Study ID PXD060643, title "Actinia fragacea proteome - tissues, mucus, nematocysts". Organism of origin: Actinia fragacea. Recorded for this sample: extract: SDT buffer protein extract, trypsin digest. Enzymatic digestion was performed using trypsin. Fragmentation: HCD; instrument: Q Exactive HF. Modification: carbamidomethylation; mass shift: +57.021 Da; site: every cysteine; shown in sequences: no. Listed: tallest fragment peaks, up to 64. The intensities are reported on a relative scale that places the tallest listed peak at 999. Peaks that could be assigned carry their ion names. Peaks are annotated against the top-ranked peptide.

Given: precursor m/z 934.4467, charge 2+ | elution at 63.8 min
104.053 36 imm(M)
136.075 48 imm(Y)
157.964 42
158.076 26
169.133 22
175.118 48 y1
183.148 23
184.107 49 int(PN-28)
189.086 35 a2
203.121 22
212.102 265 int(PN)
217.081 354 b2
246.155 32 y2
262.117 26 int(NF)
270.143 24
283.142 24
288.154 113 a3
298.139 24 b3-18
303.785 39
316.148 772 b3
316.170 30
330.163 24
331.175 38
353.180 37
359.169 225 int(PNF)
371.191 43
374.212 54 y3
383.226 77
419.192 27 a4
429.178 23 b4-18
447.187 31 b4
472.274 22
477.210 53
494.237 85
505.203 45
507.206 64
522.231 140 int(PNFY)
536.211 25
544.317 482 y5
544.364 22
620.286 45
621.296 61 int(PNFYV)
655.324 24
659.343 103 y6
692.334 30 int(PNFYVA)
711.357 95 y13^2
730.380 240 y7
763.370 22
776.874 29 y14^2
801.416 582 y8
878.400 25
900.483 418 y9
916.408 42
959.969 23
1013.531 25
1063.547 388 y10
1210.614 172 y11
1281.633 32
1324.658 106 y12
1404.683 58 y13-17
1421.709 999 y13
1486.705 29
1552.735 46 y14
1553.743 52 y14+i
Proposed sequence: TDVMPNFYVAADGLQAR
Confidence: almost certain
Runners-up: none in contention
Molecular formula: C82H126N22O26S
Calculated monoisotopic mass: 1866.8934 Da
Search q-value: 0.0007
Observed mass: 1866.879 Da
Order taken from the database: T1-D2, G13-L14